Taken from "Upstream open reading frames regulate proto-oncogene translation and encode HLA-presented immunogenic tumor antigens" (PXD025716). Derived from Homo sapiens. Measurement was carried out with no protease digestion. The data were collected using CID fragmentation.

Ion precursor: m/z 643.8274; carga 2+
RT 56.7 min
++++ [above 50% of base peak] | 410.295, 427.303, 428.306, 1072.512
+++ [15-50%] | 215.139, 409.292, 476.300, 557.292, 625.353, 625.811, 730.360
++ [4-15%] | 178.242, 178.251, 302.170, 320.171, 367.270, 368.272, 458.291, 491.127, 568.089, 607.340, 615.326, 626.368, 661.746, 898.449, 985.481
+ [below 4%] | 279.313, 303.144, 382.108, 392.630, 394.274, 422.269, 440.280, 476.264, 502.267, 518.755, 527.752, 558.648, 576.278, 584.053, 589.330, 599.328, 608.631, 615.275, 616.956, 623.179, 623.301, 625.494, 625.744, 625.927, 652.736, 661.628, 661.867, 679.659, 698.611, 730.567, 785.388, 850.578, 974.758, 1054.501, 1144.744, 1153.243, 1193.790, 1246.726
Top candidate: IPYQPMPASSPV
Confidence in the match: 99%
Mods: none
Matched intensity: 21%
Backbone bonds with an ion: 5 of 11
Protein match: Poly(rC)-binding protein 1 (PCBP1, Q15365)
Position in protein: 181-192
Protein's organism: Homo sapiens
Neutral mass: 1285.640 Da
Assignments:
- b10, 1072.512
- y6, 557.292
- b6, 730.360
- y2, 215.139
- b9, 985.481
- b8, 898.449
- y3, 302.170
- b10-H2O, 1054.501
- y8, 785.388
- b4, 502.267